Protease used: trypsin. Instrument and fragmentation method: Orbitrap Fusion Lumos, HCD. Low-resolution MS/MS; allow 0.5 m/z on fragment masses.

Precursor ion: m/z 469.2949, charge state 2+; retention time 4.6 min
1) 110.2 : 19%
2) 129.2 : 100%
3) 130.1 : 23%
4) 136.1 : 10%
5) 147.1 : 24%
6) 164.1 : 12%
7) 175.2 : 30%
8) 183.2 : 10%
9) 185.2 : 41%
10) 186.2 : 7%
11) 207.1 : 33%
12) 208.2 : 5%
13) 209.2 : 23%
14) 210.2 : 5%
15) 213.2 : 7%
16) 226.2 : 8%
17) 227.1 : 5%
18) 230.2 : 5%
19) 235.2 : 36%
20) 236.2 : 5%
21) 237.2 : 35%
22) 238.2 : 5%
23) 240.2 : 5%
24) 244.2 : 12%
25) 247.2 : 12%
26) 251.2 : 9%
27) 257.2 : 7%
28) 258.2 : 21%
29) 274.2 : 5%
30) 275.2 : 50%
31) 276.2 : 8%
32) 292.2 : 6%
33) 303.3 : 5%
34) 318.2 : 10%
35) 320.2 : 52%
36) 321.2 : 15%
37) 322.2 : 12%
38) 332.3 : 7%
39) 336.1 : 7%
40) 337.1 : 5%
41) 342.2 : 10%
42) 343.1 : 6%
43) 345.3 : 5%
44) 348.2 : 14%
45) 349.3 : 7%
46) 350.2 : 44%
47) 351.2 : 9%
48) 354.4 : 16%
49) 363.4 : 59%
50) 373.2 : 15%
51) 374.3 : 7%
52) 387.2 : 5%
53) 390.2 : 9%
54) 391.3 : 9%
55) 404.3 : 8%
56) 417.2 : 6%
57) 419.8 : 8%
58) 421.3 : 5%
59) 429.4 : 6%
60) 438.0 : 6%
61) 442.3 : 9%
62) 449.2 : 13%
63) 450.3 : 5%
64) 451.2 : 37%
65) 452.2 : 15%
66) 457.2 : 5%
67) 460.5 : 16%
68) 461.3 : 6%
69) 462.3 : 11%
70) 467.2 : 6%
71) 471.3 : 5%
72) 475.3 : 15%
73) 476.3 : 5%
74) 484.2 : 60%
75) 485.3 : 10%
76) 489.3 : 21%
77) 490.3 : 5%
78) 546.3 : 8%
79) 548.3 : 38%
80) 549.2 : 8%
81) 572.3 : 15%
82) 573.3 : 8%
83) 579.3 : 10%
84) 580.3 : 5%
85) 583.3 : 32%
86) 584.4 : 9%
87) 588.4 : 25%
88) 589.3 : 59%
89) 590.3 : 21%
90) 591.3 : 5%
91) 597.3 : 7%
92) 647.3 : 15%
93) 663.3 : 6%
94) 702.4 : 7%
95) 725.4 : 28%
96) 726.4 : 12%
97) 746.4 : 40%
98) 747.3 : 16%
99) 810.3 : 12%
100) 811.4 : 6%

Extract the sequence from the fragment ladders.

With a charge of 2+, the precursor at m/z 469.2949 amounts to 936.575 Da as a neutral molecule.

y series, C-terminal end first, starting from the mass of water plus a proton (19.018):
y1 147.1: +128.1 = K/Q
y2 275.2: +128.1 = K/Q
y3 390.2: +115.0 = D
y4 489.3: +99.1 = V
y5 588.4: +99.1 = V
y6 725.4: +137.0 = H
Beyond the last y ion, up to the whole peptide (MH+): 212.2 = perhaps D + P, or L/I + V (order unknown)

Start at 1.007 (a proton) and follow the b series from the N-terminus:
b2 213.2: +212.2 = perhaps D + P, or L/I + V (order unknown)
b3 350.2: +137.0 = H
b4 449.2: +99.0 = V
b5 548.3: +99.1 = V
b6 663.3: +115.0 = D
What remains between the final b ion and the whole peptide (MH+, less water)? 256.3 = a gap consistent with K/Q + K/Q

So far the sequence reads {212.2}HVVD(K/Q)(K/Q), with masses in place of the unread parts.

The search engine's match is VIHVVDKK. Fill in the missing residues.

212.2 Da is VI, whose residues add up to 212.152.
The whole peptide comes to 936.576 Da, against 936.575 measured.

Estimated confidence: 99%
Fragment ions:
| m/z | ion |
|---|---|
| 129.2 | y1-H2O |
| 363.4 | y6^2 |
| 275.2 | y2 |
| 350.2 | b3 |
| 185.2 | a2 |
| 548.3 | b5 |
| 725.4 | y6 |
| 588.4 | y5 |
| 147.1 | y1 |
| 258.2 | y2-NH3 |
| 489.3 | y4 |
| 460.5 | prec-H2O^2 |
| 449.2 | b4 |
| 726.4 | y6 13C |
| 351.2 | b3 13C |
| 390.2 | y3 |
| 419.8 | y7^2 |
| 549.2 | b5 13C |
| 213.2 | b2 |
| 257.2 | y2-H2O |
| 663.3 | b6 |
| 471.3 | y4-H2O |
| 421.3 | a4 |
| 450.3 | b4 13C |
| 490.3 | y4 13C |